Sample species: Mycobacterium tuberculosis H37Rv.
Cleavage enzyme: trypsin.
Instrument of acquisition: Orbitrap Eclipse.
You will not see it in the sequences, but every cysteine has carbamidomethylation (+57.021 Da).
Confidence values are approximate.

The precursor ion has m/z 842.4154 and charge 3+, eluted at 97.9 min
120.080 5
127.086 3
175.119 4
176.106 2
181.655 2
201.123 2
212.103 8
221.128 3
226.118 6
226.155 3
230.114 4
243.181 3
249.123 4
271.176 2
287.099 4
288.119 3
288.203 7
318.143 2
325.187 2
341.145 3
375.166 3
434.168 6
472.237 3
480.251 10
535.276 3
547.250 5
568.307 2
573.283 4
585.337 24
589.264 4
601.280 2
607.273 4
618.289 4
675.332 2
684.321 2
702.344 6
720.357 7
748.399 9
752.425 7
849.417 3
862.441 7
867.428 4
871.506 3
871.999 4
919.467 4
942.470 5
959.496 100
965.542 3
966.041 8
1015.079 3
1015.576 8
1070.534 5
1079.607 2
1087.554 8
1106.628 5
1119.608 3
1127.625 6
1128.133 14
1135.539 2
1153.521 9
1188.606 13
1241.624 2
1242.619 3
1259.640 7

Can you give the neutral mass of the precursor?
Result 2524.224 Da; calc: (m/z − 1.00728) × 3.

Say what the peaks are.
[(175.119, "y1"), (288.203, "y2"), (585.337, "y5"), (748.399, "y6"), (862.441, "y7"), (959.496, "y8"), (480.251, "y8^2"), (1087.554, "y9"), (1188.606, "y10"), (1259.640, "y11"), (249.123, "b2"), (607.273, "b6"), (720.357, "b7"), (867.428, "b8"), (1153.521, "b11"), (271.176, "y2-NH3"), (568.307, "y5-NH3"), (942.470, "y8-NH3"), (1070.534, "y9-NH3"), (535.276, "y9-H2O^2"), (1241.624, "y11-H2O"), (1242.619, "y11-NH3"), (318.143, "b3-H2O"), (589.264, "b6-H2O"), (702.344, "b7-H2O"), (849.417, "b8-H2O"), (221.128, "a2"), (212.103, "PN internal"), (226.118, "QP internal"), (230.114, "TQ internal"), (287.099, "GND internal"), (288.119, "SEA internal"), (375.166, "PNY internal"), (434.168, "FGND internal"), (120.080, "Imm-F")]

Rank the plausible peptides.
FTSEAALFGNDLATQPNYPAEIR (near certain)

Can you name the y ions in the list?
y1, y2, y5, y6, y7, y8, y9, y10 and y11.